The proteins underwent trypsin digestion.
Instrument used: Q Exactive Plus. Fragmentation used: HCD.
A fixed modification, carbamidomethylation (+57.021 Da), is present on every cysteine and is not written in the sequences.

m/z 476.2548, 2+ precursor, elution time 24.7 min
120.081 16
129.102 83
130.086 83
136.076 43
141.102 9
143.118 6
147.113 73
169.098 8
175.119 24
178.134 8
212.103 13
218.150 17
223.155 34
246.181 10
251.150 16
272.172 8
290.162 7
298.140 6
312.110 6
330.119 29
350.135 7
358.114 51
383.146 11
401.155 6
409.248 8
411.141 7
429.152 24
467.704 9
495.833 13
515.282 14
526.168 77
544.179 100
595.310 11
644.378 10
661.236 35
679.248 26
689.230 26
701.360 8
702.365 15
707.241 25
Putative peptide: HIWPAEAK
Probability: 98%
Modified residues: none | Chemical formula: C45H66N12O11 | Theoretical neutral mass: 950.4974 Da | Intensity explained: 34% | Bonds covered: 4 of 7 | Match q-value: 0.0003 | Observed mass: 950.495 Da | Residues whose order the peaks leave open: H1-I2, P4-E6
Fragment annotation: 129.102 y1-H2O | 130.086 y1-NH3 | 147.113 y1 | 218.150 y2 | 223.155 a2 | 251.150 b2 | 298.140 internal PAE | 515.282 y5 | 701.360 y6